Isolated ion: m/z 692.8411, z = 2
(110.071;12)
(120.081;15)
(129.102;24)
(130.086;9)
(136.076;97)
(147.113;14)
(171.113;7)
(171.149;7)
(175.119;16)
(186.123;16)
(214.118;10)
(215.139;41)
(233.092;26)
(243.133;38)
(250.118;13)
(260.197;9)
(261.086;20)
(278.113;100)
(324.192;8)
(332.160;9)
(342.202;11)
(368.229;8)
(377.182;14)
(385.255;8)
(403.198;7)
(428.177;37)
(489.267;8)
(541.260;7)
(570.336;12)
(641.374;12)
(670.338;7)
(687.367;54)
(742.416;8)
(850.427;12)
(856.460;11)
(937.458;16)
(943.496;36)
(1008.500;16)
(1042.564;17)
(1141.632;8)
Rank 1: YNVASYPTNDLK
Posterior probability: 99%
Calculated monoisotopic mass: 1383.6670 Da; Share of listed intensity explained: 61%; Bonds covered: 8 of 11; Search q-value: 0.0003; From protein: SAGA complex subunit NGG1 (NGG1, P32494); Location: 261-272; Species: Saccharomyces cerevisiae; Measured neutral mass: 1383.668 Da
Peak assignments:
129.102: y1-H2O
130.086: y1-NH3
136.076: imm(Y)
147.113: y1
171.113: int. VA
186.123: int. NV-CO
214.118: int. NV
250.118: a2
260.197: y2
261.086: b2-NH3
278.113: b2
377.182: b3
428.177: int. PTND
489.267: y4
541.260: int. PTNDL
670.338: y6-NH3
687.367: y6
850.427: y7
937.458: y8
1008.500: y9

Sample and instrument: Source species: Saccharomyces cerevisiae. Peptides analysed by nano-LC-MS/MS with HCD on an Orbitrap (Q Exactive). Proteolysis was carried out with trypsin. Instrument = Q Exactive HF.